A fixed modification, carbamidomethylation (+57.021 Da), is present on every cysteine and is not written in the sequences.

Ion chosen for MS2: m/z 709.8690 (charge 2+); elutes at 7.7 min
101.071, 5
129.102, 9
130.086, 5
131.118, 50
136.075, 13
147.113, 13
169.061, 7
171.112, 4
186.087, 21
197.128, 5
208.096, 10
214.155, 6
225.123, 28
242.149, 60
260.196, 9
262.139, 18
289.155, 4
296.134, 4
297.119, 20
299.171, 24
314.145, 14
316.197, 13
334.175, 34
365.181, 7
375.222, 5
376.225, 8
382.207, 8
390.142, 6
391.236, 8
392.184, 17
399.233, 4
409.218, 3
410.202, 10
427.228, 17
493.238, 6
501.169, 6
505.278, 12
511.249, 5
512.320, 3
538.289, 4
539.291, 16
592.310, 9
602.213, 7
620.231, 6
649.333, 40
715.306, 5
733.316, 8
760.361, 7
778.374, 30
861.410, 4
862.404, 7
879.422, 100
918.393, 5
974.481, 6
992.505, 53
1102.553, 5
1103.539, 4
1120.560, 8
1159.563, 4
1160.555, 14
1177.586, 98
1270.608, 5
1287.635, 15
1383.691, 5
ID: LQGQITEGSNMIK, 99%
Modifications: none; Elemental formula: C59H103N17O21S; Monoisotopic mass: 1417.7235 Da; Neutral mass: 1417.723 Da
Marked peaks: 101.071: imm(Q); 129.102: y1-H2O; 130.086: y1-NH3; 147.113: y1; 186.087: int. QG; 214.155: a2; 225.123: b2-NH3; 242.149: b2; 260.196: y2; 299.171: b3; 314.145: int. QGQ; 390.142: int. GSNM; 391.236: y3; 399.233: a4; 409.218: b4-H2O; 410.202: b4-NH3; 427.228: b4; 505.278: y4; 592.310: y5; 649.333: y6; 760.361: y7-H2O; 778.374: y7; 861.410: y8-H2O; 879.422: y8; 992.505: y9; 1102.553: y10-H2O; 1103.539: y10-NH3; 1120.560: y10; 1160.555: y11-NH3; 1177.586: y11; 1287.635: y12-H2O

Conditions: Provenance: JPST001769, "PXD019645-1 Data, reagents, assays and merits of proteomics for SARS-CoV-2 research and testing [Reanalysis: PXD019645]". Cleaved with trypsin. Acquired on Orbitrap Fusion Lumos.